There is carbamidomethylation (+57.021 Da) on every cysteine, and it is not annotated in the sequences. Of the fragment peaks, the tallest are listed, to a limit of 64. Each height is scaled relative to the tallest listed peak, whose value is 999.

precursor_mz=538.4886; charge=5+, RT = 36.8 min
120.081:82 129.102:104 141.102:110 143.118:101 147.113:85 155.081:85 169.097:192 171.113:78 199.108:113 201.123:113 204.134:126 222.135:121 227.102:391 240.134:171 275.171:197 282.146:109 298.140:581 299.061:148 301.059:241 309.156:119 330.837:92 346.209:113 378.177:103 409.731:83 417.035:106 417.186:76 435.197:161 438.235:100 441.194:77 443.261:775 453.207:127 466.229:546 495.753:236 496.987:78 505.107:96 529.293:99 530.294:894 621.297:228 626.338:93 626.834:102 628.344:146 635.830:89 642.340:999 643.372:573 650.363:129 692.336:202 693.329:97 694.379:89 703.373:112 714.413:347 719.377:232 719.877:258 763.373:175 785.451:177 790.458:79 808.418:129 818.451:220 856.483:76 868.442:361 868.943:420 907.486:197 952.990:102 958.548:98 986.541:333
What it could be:
- PEAPAPAAERPPVPGPGSGPAAALSPAAGK, 0.99
Modifications: none
Molecular formula: C119H190N34O37
Theoretical neutral mass: 2687.4031 Da
Error: +1.3 ppm
Share of listed intensity explained: 69%
From protein: Adenosylhomocysteinase 3 (AHCYL2, Q96HN2)
Protein positions: 50-79
Organism: Homo sapiens
Neutral mass: 2687.407 Da
Residues the ladder does not order: P1-E2, P4-A5, P6-R10, P11-V13, P14-G15, P16-G19
Fragment annotation: 129.10 = y1-H2O | 141.10 = int. AP-CO | 147.11 = y1 | 155.08 = int. PG | 169.10 = int. AP | 199.11 = a2 | 201.12 = int. LS | 204.13 = y2 | 222.14 = y5++ | 227.10 = b2 | 240.13 = int. APA | 275.17 = y3 | 298.14 = b3 | 309.16 = int. PGPG | 346.21 = y4 | 438.24 = a5 | 443.26 = y5 | 453.21 = int. PGPGSG | 466.23 = b5 | 495.75 = b10++ | 530.29 = y6 | 626.34 = y15++ | 626.83 = y15++ M+1 | 642.34 = b13++ | 643.37 = y7 | 703.37 = y17++ | 714.41 = y8 | 719.38 = b15++ | 719.88 = b15++ M+1 | 785.45 = y9 | 856.48 = y10 | 868.44 = b19++ | 868.94 = b19++ M+1

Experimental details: The biological source of the sample is Homo sapiens. Peptides were fragmented with HCD.